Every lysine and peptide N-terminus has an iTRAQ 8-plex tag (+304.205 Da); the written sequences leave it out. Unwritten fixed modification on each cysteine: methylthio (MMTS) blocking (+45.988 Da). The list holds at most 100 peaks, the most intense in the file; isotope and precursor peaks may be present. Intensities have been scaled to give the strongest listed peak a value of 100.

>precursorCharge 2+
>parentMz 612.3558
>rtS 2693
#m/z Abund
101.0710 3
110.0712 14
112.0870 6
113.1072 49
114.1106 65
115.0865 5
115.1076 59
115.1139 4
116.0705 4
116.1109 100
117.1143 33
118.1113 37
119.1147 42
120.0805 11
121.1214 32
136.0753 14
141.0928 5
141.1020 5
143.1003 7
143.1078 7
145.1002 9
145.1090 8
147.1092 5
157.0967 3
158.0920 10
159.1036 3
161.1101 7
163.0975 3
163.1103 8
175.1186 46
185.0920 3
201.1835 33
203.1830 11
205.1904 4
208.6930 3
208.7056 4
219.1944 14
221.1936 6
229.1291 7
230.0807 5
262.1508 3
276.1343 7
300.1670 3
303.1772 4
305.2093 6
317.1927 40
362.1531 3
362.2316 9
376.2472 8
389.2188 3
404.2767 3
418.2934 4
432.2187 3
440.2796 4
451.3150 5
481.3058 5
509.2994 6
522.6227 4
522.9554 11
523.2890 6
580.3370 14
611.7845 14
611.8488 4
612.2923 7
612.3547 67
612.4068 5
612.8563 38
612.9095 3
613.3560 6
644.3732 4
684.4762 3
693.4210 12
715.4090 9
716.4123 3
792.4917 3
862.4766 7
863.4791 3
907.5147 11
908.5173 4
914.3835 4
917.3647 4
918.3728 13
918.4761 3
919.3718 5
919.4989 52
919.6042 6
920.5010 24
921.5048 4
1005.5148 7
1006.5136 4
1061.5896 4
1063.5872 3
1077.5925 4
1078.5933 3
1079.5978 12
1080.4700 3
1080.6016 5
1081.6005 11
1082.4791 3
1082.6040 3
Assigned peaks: 112.0870 [Imm-R-NH3] | 113.1072 [tag reporter] | 114.1106 [tag reporter] | 115.1076 [tag reporter] | 115.1139 [tag reporter] | 116.1109 [tag reporter] | 117.1143 [tag reporter] | 118.1113 [tag reporter] | 119.1147 [tag reporter] | 121.1214 [tag reporter] | 158.0920 [y1-NH3] | 175.1186 [y1] | 229.1291 [y2-NH3] | 300.1670 [y3-NH3] | 305.2093 [tag ion] | 317.1927 [y3] | 362.2316 [b1] | 432.2187 [y4] | 481.3058 [a2] | 509.2994 [b2] | 580.3370 [b3] | 612.3547 [p++] | 612.8563 [p++ isotope] | 613.3560 [p++ 2nd isotope] | 644.3732 [y6] | 693.4210 [b4] | 715.4090 [y7] | 716.4123 [y7 isotope] | 792.4917 [b5] | 862.4766 [y8] | 863.4791 [y8 isotope] | 907.5147 [b6] | 908.5173 [b6 isotope]
Rank 1: GFALVDAAR [confident, 99%]
Modified residues: only the fixed ones
Formula: C48[13C]7H90N15[15N]O15
Calculated mass: 1222.6977 Da
Precursor mass error: -0.5 ppm
Intensity explained: 61%
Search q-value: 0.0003
Organism: Triticum aestivum
Observed mass: 1222.697 Da
Residues whose order the peaks leave open: none

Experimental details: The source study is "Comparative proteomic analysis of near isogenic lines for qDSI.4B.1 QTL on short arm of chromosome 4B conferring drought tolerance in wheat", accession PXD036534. Material from Triticum aestivum was analysed. Conditions of this sample: strain: near-isogenic line pair qDSI.4B.1-8; material: flag leaf; time: 7 days after anthesis; fraction: 8. Proteins were subjected to digestion with trypsin. Spectra from Q Exactive HF.